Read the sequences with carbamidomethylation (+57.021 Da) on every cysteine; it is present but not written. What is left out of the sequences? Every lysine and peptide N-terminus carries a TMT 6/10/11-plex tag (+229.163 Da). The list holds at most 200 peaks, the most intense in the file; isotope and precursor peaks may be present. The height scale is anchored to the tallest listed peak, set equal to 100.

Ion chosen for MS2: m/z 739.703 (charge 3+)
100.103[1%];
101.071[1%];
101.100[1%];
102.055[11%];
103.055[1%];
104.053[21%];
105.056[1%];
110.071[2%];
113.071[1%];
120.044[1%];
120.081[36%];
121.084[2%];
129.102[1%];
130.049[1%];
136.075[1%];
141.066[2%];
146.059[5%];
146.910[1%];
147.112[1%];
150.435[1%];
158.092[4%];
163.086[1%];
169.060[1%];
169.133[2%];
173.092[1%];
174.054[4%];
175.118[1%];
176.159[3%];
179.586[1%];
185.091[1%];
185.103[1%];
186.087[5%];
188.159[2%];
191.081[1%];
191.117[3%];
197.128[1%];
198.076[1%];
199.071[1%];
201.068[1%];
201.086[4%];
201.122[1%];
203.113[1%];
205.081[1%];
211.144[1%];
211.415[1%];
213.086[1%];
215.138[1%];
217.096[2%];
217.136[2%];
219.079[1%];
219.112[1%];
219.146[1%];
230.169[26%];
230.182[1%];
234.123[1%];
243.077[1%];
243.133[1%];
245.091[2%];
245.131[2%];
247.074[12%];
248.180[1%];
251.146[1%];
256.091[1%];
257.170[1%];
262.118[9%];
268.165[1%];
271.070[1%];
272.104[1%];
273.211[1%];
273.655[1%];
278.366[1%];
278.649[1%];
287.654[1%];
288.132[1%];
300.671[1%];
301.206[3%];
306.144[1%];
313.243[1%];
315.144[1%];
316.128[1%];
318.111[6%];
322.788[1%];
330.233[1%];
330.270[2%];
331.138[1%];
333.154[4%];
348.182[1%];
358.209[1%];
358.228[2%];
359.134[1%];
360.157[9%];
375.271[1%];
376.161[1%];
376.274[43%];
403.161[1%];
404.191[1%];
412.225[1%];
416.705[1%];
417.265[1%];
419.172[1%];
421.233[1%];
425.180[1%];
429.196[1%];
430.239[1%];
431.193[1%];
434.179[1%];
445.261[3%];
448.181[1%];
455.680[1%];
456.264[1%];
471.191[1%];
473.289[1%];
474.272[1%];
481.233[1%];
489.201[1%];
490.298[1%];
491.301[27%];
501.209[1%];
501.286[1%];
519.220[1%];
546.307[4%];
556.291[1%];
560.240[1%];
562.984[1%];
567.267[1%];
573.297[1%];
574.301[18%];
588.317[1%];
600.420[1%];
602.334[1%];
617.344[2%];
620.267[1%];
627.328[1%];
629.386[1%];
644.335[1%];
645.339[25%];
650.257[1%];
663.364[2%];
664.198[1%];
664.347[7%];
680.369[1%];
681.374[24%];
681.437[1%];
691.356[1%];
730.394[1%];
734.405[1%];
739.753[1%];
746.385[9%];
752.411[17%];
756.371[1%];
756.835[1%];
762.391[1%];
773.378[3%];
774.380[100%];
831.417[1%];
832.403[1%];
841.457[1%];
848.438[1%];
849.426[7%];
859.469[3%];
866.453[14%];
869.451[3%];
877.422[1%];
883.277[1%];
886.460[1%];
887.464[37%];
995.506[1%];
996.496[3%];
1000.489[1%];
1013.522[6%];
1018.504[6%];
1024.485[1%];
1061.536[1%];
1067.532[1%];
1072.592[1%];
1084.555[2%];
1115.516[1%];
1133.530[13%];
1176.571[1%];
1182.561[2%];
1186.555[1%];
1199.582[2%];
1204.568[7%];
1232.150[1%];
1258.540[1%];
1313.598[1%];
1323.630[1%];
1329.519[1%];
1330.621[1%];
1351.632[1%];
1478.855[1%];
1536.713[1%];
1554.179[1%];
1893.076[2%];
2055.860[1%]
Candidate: AGSEAEIMDAFNAW(kyn)DK (confidence 0.90)
PTMs: oxidation to kynurenine on W14
Molecular formula: C91[13C]8H151N21[15N]2O32S
Explained intensity: 87%
Bonds covered: 15 of 15
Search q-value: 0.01
Taxon: Nematostella vectensis
Observed mass: 2216.087 Da
Residues the ladder does not order: none
What each peak is: 774.380 = b6, 376.274 = y1, 887.464 = b7, 120.081 = imm. F, 491.301 = y2, 230.169 = tag ion, 645.339 = b5, 681.374 = y3, 104.053 = imm. M, 574.301 = b4, 752.411 = y4, 866.453 = y5, 1133.530 = b9, 247.074 = int(MD), 102.055 = imm. E, 746.385 = a6, 360.157 = int(IMD), 262.118 = int(FN), 1204.568 = b10, 664.347 = y3-NH3, 849.426 = y5-NH3, 318.111 = int(MDA), 1013.522 = y6, 1018.504 = b8, 186.087 = int(NA), 333.154 = int(AFN), 201.086 = int(EA), 158.092 = int(NA-CO), 546.307 = a4, 191.117 = int(AF-CO), 996.496 = y6-NH3, 859.469 = a7, 869.451 = b7-H2O, 445.261 = b3, 301.206 = b1, 1199.582 = y8, 121.084 = imm. F M+1, 217.136 = int(IM-CO), 1084.555 = y7, 617.344 = a5, 245.131 = int(IM), 358.228 = b2, 1182.561 = y8-NH3, 663.364 = y3-H2O, 219.112 = int(AF), 1067.532 = y7-NH3, 756.371 = b6-H2O, 1115.516 = b9-H2O, 273.211 = a1, 404.191 = int(AFNA), 219.079 = int(MD-CO), 627.328 = b5-H2O, 1536.713 = b13, 734.405 = y4-H2O, 417.265 = a3, 1330.621 = y9, 473.289 = y2-H2O, 489.201 = int(EIMD), 1176.571 = a10, 105.056 = imm. M M+1, 243.133 = int(EI), 215.138 = int(EI-CO), 1351.632 = b11, 556.291 = b4-H2O, 1000.489 = b8-H2O, 995.506 = y6-H2O, 1186.555 = b10-H2O, 234.123 = int(FN-CO), 376.161 = int(NAW(kyn)), 848.438 = y5-H2O, 474.272 = y2-NH3, 431.193 = int(IMDA), 448.181 = int(DAFN), 1313.598 = y9-NH3, 173.092 = int(EA-CO), 330.233 = a2

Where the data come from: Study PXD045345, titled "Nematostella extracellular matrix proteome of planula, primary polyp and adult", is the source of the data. In terms of species, the sample is from Nematostella vectensis. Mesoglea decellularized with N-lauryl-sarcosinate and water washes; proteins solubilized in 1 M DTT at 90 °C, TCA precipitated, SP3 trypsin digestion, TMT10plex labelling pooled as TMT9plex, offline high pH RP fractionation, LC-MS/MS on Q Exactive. The sample: material: decellularized mesoglea (extracellular matrix). Protease used: trypsin. Acquired on Q Exactive.